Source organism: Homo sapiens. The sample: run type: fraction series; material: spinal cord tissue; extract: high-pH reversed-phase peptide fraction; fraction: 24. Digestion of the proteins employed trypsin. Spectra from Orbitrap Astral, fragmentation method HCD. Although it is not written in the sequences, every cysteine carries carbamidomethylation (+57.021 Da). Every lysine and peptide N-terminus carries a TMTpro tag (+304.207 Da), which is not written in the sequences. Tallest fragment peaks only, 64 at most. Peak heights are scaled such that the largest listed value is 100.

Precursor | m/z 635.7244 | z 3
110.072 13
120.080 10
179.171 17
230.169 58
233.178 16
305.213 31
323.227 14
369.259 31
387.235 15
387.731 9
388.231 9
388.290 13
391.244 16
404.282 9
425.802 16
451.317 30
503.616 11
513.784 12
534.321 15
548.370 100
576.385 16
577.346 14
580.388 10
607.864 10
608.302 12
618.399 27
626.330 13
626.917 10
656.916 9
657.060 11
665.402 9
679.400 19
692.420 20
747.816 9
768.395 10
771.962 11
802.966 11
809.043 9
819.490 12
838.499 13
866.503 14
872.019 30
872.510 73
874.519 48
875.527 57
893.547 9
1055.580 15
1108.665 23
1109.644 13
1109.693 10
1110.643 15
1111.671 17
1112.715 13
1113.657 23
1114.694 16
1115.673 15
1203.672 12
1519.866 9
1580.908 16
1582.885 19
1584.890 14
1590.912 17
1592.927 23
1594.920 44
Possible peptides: {"KIESFGSPK": 0.99}
Modified residues: only the fixed ones; Molecular formula: C69[13C]21H148N14[15N]6O23; Calculated mass: 1904.1553 Da; Bond coverage: 5 of 8; Protein's organism: Homo sapiens; Order not fixed by the main ion series: E3-F5, G6-S7
Labelled peaks:
imm(F): 120.080
cleaved tag: 305.213
b1++: 369.259
b2++: 425.802
y1: 451.317
y2: 548.370
b7++: 679.400
y4: 692.420